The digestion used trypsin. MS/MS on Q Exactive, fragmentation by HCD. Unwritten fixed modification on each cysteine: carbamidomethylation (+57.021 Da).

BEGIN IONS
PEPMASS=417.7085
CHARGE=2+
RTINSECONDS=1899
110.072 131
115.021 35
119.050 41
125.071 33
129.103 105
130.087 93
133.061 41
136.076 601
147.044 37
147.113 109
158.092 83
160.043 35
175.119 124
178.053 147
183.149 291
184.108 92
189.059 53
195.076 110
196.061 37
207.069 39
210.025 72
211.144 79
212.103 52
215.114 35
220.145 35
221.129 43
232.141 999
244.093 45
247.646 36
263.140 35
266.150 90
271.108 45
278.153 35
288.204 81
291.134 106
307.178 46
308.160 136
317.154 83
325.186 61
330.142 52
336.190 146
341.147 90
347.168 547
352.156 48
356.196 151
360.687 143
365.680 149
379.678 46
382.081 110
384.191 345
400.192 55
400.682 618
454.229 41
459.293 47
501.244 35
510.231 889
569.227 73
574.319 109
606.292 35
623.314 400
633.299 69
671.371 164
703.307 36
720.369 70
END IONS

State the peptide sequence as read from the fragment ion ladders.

A neutral mass of 833.402 Da follows from the precursor at m/z 417.7085 with charge 2+.

y ions in order from the C-terminus, measured from water plus a proton (19.018):
y1 175.119: +156.101 = R
y2 232.141: +57.022 = G
y3 347.168: +115.027 = D
y4 510.231: +163.063 = Y
y5 623.314: +113.083 = L/I
y6 720.369: +97.055 = P
Final y -> MH+: 114.04 = N

From the N-terminus, the b series, with one proton (1.007) as its origin:
b2 212.103: +211.096 = a gap, perhaps N + P
b3 325.186: +113.083 = L/I

NPIYDGR, calculated mass 833.403 Da, is the peptide that was matched. The steps do not tell L from I, so the letters chosen there are not shown by the ladders.

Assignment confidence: 0.99
What each peak is: imm. Y = 136.076; y1-17 = 158.092; y1 = 175.119; int(PI-28) = 183.149; a2 = 184.108; b2-17 = 195.076; int(PI) = 211.144; b2 = 212.103; y2-17 = 215.114; y2 = 232.141; b3-18 = 307.178; b3-17 = 308.160; b3 = 325.186; y3-17 = 330.142; y3 = 347.168; y6^2 = 360.687; y4 = 510.231; y5-17 = 606.292; y5 = 623.314; y6 = 720.369